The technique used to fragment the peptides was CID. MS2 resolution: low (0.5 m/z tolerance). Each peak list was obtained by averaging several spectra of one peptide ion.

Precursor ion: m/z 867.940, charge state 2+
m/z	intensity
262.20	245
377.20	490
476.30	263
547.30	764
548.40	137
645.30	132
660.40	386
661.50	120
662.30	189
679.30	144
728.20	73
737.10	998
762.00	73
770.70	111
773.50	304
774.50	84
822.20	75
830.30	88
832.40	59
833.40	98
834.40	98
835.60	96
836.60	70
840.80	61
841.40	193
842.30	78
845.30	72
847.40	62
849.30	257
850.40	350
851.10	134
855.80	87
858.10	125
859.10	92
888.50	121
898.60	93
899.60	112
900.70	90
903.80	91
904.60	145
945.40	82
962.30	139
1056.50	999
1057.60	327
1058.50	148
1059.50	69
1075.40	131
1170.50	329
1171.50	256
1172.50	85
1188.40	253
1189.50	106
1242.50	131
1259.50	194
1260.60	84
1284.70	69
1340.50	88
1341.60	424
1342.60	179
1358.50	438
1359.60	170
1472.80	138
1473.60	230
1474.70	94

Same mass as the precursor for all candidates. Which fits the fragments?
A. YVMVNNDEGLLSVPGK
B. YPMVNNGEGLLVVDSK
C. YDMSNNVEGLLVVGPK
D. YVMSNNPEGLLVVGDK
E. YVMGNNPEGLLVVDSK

E = YVMGNNPEGLLVVDSK.

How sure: secure, 99%
Peak labels: y5 547.30 | y5 iso1 548.40 | y6 660.40 | y6 iso1 661.50 | b6-NH3 662.30 | b6 679.30 | y14++ 737.10 | y7 773.50 | y7 iso1 774.50 | y8 830.30 | b9-NH3 945.40 | b9 962.30 | y10 1056.50 | y10 iso1 1057.60 | b10 1075.40 | y11 1170.50 | b11 1188.40 | b11 iso1 1189.50 | y12 1284.70 | y13 1341.60 | y13 iso1 1342.60 | y14 1472.80